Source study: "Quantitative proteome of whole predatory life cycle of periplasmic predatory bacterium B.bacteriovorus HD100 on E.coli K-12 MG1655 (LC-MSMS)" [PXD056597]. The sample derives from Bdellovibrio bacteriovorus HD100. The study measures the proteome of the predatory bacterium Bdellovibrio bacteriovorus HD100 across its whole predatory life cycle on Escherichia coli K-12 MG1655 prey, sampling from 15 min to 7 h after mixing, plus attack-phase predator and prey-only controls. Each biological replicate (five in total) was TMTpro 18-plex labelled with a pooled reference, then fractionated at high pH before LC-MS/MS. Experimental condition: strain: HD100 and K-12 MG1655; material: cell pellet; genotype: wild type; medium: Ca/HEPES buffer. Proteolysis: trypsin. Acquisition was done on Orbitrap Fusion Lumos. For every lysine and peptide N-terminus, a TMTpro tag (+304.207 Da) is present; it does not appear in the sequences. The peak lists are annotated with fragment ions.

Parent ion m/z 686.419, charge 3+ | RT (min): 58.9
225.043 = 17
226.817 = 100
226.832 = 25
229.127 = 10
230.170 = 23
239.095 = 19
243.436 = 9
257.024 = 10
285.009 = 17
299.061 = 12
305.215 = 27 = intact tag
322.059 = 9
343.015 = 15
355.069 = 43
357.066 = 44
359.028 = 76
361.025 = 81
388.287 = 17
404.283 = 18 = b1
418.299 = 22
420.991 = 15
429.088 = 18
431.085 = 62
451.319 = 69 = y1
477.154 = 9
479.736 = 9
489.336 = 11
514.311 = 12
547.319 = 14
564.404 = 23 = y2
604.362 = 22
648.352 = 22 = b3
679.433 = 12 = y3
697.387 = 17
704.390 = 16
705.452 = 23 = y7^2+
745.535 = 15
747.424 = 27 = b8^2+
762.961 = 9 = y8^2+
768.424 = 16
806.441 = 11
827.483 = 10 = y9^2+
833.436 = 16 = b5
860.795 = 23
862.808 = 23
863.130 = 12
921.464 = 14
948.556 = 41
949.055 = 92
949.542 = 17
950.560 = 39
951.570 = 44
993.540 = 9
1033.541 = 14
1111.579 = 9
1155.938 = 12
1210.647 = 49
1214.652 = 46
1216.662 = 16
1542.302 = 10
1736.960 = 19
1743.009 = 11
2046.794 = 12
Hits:
1) VEDGQIKDLK | 90%
PTMs: only the fixed ones
Formula: C73[13C]21H160N16[15N]6O27
Explained intensity: 16%
Cleavages seen: 7 of 9
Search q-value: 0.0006
From protein: Lipoate-protein ligase A (lplA, P60809)
Protein positions: 271-280
Stretches of unproven order: G4-Q5, I6-K7